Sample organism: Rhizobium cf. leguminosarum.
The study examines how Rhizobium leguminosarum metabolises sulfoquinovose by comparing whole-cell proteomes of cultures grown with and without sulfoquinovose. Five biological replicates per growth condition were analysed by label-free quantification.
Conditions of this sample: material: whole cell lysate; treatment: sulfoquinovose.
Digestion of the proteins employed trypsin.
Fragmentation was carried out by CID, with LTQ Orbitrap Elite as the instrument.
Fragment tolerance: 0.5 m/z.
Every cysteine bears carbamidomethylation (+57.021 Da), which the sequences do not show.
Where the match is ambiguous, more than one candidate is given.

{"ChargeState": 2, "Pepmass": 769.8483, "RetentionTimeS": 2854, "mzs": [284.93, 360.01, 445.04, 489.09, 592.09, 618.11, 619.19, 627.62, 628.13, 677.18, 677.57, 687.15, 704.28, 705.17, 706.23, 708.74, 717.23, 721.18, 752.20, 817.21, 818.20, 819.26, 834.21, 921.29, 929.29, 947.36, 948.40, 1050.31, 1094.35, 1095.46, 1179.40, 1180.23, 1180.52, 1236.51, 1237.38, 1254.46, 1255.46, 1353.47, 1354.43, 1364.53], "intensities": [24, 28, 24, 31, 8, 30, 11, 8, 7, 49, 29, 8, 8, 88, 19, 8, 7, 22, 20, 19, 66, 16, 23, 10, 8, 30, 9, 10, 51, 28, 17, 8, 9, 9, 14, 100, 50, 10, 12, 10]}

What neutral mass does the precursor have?
The expression (m/z − 1.00728) × 2 evaluates to 1537.682 Da.

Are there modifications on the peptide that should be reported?
No, nothing to report.

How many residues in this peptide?
13 residues.

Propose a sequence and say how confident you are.
#1 NAVCFELSEEGQR, 99%

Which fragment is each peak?
284.93 = b3, 360.01 = y3, 445.04 = b4, 489.09 = y4, 592.09 = b5, 618.11 = y5, 619.19 = y5 13C, 627.62 = y10++, 677.18 = y11++, 687.15 = y6-H2O, 705.17 = y6, 706.23 = y6 13C, 721.18 = b6, 817.21 = b7-NH3, 818.20 = y7, 819.26 = y7 13C, 834.21 = b7, 921.29 = b8, 929.29 = y8-H2O, 947.36 = y8, 948.40 = y8 13C, 1050.31 = b9, 1094.35 = y9, 1095.46 = y9 13C, 1179.40 = b10, 1180.23 = b10 13C, 1236.51 = b11, 1237.38 = y10-NH3, 1254.46 = y10, 1255.46 = y10 13C, 1353.47 = y11, 1364.53 = b12

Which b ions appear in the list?
b3, b4, b5, b6, b7, b8, b9, b10, b11 and b12.

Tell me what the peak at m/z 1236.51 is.
mz=1236.51; ion=b11; description=the first 11 residues (NAVCFELSEEG), charge 1+

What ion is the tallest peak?
What appears at m/z 1254.46 is y10, namely the last 10 residues (CFELSEEGQR), charge 1+.